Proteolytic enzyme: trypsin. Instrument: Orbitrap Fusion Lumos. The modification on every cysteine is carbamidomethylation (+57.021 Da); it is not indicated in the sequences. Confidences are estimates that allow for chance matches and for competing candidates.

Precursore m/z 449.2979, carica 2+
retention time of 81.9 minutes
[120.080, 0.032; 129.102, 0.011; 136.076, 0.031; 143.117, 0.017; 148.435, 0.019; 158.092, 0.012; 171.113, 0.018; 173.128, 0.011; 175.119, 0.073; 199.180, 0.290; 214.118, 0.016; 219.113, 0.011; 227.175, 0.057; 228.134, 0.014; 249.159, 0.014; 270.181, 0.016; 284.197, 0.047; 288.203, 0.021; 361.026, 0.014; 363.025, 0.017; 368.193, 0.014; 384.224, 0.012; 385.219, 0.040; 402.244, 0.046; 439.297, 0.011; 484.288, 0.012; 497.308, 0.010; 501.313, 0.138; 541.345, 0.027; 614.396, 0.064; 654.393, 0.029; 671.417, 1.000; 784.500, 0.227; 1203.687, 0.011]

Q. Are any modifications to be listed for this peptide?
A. Negative.

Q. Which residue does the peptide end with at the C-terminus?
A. R = arginine.

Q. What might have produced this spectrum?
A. {"LLGLVNLR": 0.99}

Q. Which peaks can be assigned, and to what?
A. y1 (175.119), y2 (288.203), y3 (402.244), y4 (501.313), y5 (614.396), y6 (671.417), y7 (784.500), b2 (227.175), b3 (284.197), y1-NH3 (158.092), y3-NH3 (385.219), y4-NH3 (484.288), y6-NH3 (654.393), a2 (199.180), internal LG-CO (143.117), internal LG (171.113), internal VN (214.118), internal NL (228.134), internal GLV (270.181), internal GLVN (384.224)

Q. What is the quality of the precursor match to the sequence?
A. Theoretical m/z 449.2976; mass error +0.6 ppm.